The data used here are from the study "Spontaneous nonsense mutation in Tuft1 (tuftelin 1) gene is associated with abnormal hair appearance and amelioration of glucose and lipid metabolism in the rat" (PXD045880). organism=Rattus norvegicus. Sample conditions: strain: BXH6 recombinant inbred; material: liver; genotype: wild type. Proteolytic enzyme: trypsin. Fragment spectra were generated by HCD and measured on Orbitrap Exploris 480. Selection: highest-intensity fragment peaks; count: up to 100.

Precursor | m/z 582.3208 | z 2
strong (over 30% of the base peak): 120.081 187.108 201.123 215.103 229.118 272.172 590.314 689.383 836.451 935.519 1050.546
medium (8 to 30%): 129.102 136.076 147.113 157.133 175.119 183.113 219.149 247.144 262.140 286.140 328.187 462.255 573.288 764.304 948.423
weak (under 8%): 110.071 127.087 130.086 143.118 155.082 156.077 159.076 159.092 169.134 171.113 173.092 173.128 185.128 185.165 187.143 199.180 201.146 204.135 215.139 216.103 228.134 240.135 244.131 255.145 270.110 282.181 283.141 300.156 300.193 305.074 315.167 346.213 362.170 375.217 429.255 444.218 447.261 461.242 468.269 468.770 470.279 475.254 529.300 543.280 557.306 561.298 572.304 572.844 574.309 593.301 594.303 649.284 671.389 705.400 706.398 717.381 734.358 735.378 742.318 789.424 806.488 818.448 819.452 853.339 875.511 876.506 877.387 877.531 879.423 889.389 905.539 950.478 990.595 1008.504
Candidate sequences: {"IDVFVQSLDK": "almost certain, 99%"}
Mods: none | Theoretical neutral mass: 1162.6234 Da | Share of listed intensity explained: 63% | Bond coverage: 8 of 9 | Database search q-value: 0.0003 | Precursor neutral mass: 1162.627 Da
Peak labels:
| m/z | ion |
|---|---|
| 120.081 | immonium F |
| 129.102 | y1-H2O |
| 130.086 | y1-NH3 |
| 147.113 | y1 |
| 187.108 | int DV-CO |
| 201.123 | a2 |
| 215.103 | int DV |
| 219.149 | int VF-CO |
| 228.134 | int VQ |
| 229.118 | b2 |
| 244.131 | y2-H2O |
| 247.144 | int VF |
| 262.140 | y2 |
| 300.193 | a3 |
| 315.167 | int VQS |
| 328.187 | b3 |
| 346.213 | int VFV |
| 362.170 | int DVF |
| 447.261 | a4 |
| 461.242 | int DVFV |
| 462.255 | y4 |
| 475.254 | b4 |
| 572.304 | y5-H2O |
| 573.288 | y5-NH3 |
| 590.314 | y5 |
| 689.383 | y6 |
| 818.448 | y7-H2O |
| 819.452 | y7-H2O 13C |
| 836.451 | y7 |
| 935.519 | y8 |
| 1050.546 | y9 |